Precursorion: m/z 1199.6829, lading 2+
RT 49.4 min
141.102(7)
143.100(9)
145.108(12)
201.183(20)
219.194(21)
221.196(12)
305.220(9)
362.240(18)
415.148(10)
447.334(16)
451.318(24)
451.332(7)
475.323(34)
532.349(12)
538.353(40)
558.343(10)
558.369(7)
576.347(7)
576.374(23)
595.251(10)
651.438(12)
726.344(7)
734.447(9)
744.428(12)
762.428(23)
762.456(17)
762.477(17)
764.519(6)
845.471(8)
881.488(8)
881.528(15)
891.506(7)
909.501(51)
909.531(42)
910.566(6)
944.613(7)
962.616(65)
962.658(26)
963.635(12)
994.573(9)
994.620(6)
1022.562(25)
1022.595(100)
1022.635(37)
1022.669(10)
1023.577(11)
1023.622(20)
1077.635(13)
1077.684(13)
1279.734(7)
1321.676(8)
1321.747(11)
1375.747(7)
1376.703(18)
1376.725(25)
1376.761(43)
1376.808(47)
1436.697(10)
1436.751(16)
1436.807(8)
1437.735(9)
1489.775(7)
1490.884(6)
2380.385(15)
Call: [iTRAQ8plex]-GLTWFIPSDDPTLISK[iTRAQ8plex]
Assignment confidence: very strong, 99%
PTMs: an iTRAQ 8-plex tag on the N-terminus and an iTRAQ 8-plex tag on K16; Elemental formula: C98[13C]14H176N24[15N]2O31; Monoisotopic mass: 2397.3405 Da; Precursor mass error: +4.5 ppm; Protein match: AAA+ ATPase domain-containing protein (Ahy_A03g010386, A0A445DM32); Residues: 529-544; Organism: Arachis hypogaea; Precursor neutral mass: 2397.351 Da; Stretches of unproven order: P7-D9, P11-T12
Ions assigned: 362.240 [b1] | 415.148 [int(PSDD)] | 451.318 [y1] | 475.323 [b2] | 538.353 [y2] | 576.374 [b3] | 651.438 [y3] | 744.428 [b4-18] | 762.456 [b4] | 764.519 [y4] | 881.528 [a5] | 891.506 [b5-18] | 909.501 [b5] | 944.613 [y6-18] | 962.616 [y6] | 1022.595 [b6] | 1077.635 [y7] | 1376.761 [y10] | 1436.751 [b10]

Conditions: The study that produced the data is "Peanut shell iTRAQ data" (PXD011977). The sample analysed here came from Arachis hypogaea. Recorded for this sample: run type: fraction series; material: shell; extract: high-pH reversed-phase peptide fraction; itraq channels: mixed treatment conditions. Protease used: trypsin. Source instrument: TripleTOF 5600.